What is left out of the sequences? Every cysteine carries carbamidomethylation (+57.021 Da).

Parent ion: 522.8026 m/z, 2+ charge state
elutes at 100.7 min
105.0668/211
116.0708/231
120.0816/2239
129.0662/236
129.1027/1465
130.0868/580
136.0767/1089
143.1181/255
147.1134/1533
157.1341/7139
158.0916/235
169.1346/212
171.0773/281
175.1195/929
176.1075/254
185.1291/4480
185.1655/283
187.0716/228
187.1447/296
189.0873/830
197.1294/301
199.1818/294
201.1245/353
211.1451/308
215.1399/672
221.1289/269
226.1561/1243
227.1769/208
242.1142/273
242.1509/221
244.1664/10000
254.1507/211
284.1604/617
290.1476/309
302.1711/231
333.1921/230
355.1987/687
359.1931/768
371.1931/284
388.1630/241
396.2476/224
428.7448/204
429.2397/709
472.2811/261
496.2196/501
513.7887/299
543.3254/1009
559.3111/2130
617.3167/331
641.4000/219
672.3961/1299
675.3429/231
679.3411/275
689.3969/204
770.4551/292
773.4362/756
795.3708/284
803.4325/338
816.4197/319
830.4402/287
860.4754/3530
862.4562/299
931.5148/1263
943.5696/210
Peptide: LASTISIDPK
Confidence: near certain
Lower-ranked matches: none in contention
Modified residues: none
Elemental formula: C46H81N11O16
Theoretical neutral mass: 1043.5863 Da
Precursor error: +4.2 ppm
Cleavages seen: 9 of 9
Protein's organism: Homo sapiens
Neutral mass: 1043.591 Da
Stretches of unproven order: none
Ion assignments:
- y1-H2O, 129.1027
- y1-NH3, 130.0868
- y1, 147.1134
- a2, 157.1341
- internal ST-H2O, 171.0773
- b2, 185.1291
- internal TI-CO, 187.1447
- internal ST, 189.0873
- internal TI-H2O, 197.1294
- internal IS, 201.1245
- internal TI, 215.1399
- y2-H2O, 226.1561
- y2, 244.1664
- b3-H2O, 254.1507
- internal STI-H2O, 284.1604
- internal STI, 302.1711
- b4-H2O, 355.1987
- y3, 359.1931
- y4, 472.2811
- y5, 559.3111
- y6, 672.3961
- y7, 773.4362
- y8, 860.4754
- y9, 931.5148

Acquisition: Species sampled: Homo sapiens. Fragmentation was carried out by HCD.